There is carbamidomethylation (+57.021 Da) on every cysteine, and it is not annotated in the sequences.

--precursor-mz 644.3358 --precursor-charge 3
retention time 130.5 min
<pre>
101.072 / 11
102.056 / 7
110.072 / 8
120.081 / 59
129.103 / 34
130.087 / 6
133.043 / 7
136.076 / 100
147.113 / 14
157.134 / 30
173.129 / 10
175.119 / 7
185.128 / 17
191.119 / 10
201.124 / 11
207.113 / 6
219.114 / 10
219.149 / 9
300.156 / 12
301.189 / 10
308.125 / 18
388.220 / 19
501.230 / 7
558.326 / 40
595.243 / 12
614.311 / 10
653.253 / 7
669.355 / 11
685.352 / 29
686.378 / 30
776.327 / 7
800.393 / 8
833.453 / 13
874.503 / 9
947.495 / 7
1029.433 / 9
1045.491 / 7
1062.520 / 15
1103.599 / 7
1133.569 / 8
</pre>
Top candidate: AIKEDQIADNFQGISGPK, probability 0.99
Modified residues: none
Formula: C84H135N23O29
Monoisotopic mass: 1929.9796 Da
Matched intensity: 63%
Cleavages seen: 11 of 17
Observed mass: 1929.986 Da
What each peak is: imm. F (120.081); y6+ (558.326); y1-H2O+ (129.103); y7+ (686.378); a2+ (157.134); b6+ (685.352); y4+ (388.220); b2+ (185.128); y10+ (1062.520); y1+ (147.113); y8+ (833.453); internal IAD (300.156); y7-NH3+ (669.355); internal IS (201.124); imm. Q (101.072); y3+ (301.189); internal IS-CO (173.129); y11+ (1133.569); y9+ (947.495); internal KEDQ (501.230); imm. E (102.056); y10-NH3+ (1045.491); y1-NH3+ (130.087)

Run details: The material is from Homo sapiens. Precursors were fragmented using HCD.